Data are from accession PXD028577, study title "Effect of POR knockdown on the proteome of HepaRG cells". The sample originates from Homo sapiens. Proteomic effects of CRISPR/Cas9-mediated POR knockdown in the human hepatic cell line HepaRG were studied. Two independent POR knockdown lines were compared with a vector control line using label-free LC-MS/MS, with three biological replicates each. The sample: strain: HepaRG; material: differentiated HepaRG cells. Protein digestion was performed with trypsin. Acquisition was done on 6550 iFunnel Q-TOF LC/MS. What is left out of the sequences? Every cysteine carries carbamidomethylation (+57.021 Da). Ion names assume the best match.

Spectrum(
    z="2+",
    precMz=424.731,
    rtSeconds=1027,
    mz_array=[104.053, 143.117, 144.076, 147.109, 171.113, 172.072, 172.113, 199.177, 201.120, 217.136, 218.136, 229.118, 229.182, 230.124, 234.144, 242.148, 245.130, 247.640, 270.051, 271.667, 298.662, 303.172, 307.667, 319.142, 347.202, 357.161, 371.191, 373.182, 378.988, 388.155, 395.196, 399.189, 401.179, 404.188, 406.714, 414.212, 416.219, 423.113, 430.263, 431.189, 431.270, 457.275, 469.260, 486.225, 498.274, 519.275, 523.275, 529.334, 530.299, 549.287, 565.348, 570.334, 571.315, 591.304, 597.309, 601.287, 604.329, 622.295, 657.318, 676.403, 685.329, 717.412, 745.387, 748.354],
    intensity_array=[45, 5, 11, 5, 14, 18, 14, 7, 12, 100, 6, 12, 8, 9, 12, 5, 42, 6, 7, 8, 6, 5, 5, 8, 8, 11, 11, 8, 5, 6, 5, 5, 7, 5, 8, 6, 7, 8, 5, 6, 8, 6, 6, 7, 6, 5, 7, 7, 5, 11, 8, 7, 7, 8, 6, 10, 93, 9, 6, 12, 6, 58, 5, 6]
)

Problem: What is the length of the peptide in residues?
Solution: Its length is 8 residues.

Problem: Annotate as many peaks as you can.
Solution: 234.144: y2 +SK; 604.329: y6; 717.412: y7 +L; 245.130: b2 +ML; 597.309: b6-H2O; 217.136: a2; 416.219: parent-NH3^2+; 143.117: internal LG-CO; 171.113: internal LG; 371.191: internal LGEA; 104.053: imm(M)

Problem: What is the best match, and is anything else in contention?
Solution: MLGEALSK - high

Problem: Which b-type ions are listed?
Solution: b2.

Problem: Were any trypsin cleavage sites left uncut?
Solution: No site was missed.

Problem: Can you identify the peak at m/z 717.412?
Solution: That's y7 at m/z 717.412, in other words the last 7 residues (LGEALSK), charge 1+.